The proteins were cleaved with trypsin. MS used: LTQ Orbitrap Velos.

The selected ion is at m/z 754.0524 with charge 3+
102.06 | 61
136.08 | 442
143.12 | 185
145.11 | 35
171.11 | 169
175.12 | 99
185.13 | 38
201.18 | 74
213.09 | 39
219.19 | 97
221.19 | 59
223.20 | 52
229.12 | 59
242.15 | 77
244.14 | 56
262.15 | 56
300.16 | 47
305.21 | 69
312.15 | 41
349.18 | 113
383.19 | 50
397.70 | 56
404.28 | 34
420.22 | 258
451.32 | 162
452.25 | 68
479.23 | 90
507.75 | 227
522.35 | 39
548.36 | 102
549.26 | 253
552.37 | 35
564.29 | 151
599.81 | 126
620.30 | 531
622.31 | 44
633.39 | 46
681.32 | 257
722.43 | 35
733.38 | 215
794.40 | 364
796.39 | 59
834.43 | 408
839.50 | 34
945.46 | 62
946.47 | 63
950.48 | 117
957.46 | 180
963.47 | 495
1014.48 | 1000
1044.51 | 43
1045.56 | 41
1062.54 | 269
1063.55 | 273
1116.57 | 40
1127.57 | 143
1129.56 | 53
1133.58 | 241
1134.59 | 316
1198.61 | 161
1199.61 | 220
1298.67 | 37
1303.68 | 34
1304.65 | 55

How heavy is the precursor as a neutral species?
With 1.00728 as the proton mass, (m/z − 1.00728) × 3 = 2259.135 Da.

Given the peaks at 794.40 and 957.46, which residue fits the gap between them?
The match is tyrosine (Y): gap 163.06, residue mass 163.06.

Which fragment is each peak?
102.06 [imm. E], 136.08 [imm. Y], 143.12 [GI-CO internal], 171.11 [GI internal], 175.12 [y1], 185.13 [IA internal], 229.12 [DL internal], 242.15 [GIA internal], 244.14 [y2-H2O], 262.15 [y2], 300.16 [AVE internal], 349.18 [y3], 420.22 [y4], 452.25 [b1], 549.26 [y5], 620.30 [y6], 681.32 [b4], 733.38 [y7], 794.40 [b5], 834.43 [y8], 945.46 [y9-H2O], 946.47 [y9-H2O 13C], 950.48 [b7-CH4SO], 957.46 [b6], 963.47 [y9], 1014.48 [b7], 1062.54 [y10], 1063.55 [y10 13C], 1127.57 [b8], 1133.58 [y11], 1134.59 [y11 13C], 1198.61 [b9], 1199.61 [b9 13C], 1303.68 [y13]

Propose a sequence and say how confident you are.
- (itraq8)-M(ox)GGDLYGIAVETLAEASSR | 99%